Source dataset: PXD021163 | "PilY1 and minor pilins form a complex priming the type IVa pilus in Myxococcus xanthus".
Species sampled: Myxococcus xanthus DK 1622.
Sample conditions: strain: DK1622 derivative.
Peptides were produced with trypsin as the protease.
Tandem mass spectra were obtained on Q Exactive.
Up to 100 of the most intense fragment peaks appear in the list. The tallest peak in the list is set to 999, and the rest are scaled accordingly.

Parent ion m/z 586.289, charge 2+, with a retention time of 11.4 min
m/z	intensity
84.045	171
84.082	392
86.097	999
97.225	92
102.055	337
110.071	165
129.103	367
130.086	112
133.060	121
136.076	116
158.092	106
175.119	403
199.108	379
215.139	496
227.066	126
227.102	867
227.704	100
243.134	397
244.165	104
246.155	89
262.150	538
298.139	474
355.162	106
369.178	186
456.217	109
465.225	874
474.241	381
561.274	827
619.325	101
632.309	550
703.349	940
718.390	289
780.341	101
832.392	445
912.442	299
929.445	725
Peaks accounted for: 175.119: y1, 246.155: y2, 474.241: y6, 561.274: y7, 632.309: y8, 703.349: y9, 832.392: y10, 929.445: y11, 465.225: y11(2+), 243.134: b2, 158.092: y1-NH3, 456.217: y11-H2O(2+), 215.139: a2, 199.108: internal EP-CO, 227.102: internal EP, 298.139: internal PEA, 369.178: internal PEAA, 84.045: E-H2O immonium, 86.097: L/I immonium, 102.055: E immonium
Hits:
- LEPEAASGGGGAR	99%
Modifications: none
Bonds covered: 8 of 12
Precursor neutral mass: 1170.563 Da
Residues the ladder does not order: L1-E2